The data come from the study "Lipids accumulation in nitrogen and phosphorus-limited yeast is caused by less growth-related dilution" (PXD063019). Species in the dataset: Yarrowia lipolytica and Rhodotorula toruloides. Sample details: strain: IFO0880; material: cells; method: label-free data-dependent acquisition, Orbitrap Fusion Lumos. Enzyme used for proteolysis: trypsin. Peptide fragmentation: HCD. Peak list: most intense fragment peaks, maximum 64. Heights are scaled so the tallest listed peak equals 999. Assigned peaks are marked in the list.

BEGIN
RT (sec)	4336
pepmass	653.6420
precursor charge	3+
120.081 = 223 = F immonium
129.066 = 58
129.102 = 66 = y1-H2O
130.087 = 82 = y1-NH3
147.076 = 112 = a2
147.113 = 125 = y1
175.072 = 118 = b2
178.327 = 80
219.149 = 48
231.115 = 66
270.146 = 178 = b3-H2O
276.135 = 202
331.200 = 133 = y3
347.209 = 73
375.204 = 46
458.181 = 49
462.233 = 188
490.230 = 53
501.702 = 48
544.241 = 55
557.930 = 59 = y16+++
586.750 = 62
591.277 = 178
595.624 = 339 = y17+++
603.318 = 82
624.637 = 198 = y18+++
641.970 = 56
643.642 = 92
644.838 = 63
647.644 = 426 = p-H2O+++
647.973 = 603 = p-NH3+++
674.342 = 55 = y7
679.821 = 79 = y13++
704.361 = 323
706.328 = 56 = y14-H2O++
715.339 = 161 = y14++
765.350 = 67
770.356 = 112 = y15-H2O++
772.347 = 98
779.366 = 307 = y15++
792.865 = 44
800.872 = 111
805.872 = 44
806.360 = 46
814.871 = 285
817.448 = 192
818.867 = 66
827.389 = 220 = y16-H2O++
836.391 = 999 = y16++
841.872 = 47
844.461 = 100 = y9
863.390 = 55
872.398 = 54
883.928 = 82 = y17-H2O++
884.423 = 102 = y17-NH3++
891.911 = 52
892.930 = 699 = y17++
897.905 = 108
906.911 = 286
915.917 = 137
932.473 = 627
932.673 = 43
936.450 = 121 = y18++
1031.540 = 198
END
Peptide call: SSINQAFESLGLNGTAPSK and a calcium ion in place of two protons (+37.947 Da), position not fixed by the fragments, very likely, 90%
Source protein: ornithine aminotransferase (FGENESH: predicted gene_6.511, A0A0K3CFI5) | Species: Rhodotorula toruloides | Precursor neutral mass: 1957.904 Da